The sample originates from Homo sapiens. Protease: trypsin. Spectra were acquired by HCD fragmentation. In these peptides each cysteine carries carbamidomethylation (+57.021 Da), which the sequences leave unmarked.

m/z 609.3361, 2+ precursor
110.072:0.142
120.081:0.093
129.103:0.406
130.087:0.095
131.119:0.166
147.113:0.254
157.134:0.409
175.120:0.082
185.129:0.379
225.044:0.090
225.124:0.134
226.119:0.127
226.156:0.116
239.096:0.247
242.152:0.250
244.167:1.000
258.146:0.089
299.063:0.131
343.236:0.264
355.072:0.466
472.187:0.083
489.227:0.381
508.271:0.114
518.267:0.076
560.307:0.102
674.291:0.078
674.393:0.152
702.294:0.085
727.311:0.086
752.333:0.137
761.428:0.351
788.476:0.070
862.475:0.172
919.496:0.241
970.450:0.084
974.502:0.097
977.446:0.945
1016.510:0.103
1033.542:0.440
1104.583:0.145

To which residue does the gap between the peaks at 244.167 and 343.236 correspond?
The match is valine (V): gap 99.069, residue mass 99.068.

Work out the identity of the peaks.
y1 +K (147.113), y2 +P (244.167), y3 +V (343.236), y6 +SMI (674.393), y7 +S (761.428), y8 +T (862.475), y9 +G (919.496), y10 +N (1033.542), y11 +A (1104.583), b2 +LA (185.129), b10 (974.502), y1-18 (129.103), y1-17 (130.087), y2-18 (226.156), y10-17 (1016.510), y10-18^2 (508.271), a2 (157.134)

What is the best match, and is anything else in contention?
{"LANGTSSMIVPK": "99%"}

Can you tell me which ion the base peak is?
m/z 244.167 is assigned as y2, that is, the last 2 residues (PK), charge 1+.

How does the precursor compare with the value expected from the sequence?
Theoretical m/z = 609.3316, thus error = +7.5 ppm.

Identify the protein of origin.
F-box/WD repeat-containing protein 1A (BTRC, Q9Y297), residues 111 to 122.